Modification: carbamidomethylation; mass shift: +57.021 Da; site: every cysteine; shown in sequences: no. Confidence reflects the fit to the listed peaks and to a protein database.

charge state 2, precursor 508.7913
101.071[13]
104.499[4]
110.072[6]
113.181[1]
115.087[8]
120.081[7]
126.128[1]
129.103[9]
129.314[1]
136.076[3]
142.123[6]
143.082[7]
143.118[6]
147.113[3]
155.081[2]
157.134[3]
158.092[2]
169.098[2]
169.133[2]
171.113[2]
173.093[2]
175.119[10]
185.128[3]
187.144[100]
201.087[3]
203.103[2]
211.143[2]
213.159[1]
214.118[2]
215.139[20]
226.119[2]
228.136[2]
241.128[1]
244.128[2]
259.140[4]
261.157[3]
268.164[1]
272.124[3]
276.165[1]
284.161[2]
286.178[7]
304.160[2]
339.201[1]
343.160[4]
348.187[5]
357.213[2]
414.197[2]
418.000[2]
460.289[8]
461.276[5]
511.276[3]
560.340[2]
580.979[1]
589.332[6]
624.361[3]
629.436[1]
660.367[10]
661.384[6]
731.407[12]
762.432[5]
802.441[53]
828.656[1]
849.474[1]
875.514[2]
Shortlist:
#1 TIAAAEALTR: 99%
Modified residues: none | Molecular formula: C43H77N13O15 | Precursor error: +1.8 ppm | Explained intensity: 68% | Bonds covered: 7 of 9 | Measured neutral mass: 1015.568 Da | Order not fixed by the main ion series: T1-I2, A7-L8
Peak identities: 115.087 internal AA-CO; 143.082 internal AA; 157.134 internal IA-CO; 158.092 y1-NH3; 173.093 internal AE-CO; 175.119 y1; 185.128 internal IA; 187.144 a2; 201.087 internal AE; 214.118 internal AAA; 215.139 b2; 259.140 y2-NH3; 268.164 b3-H2O; 272.124 internal AAE; 276.165 y2; 286.178 b3; 339.201 b4-H2O; 343.160 internal AAAE; 357.213 b4; 460.289 y4; 589.332 y5; 660.367 y6; 731.407 y7; 802.441 y8

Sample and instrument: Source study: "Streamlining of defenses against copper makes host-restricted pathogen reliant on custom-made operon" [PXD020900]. organism=Bordetella bronchiseptica. Recorded for this sample: material: cells; medium: Stainer-Scholte medium. The digestion used trypsin. The data come from Q Exactive.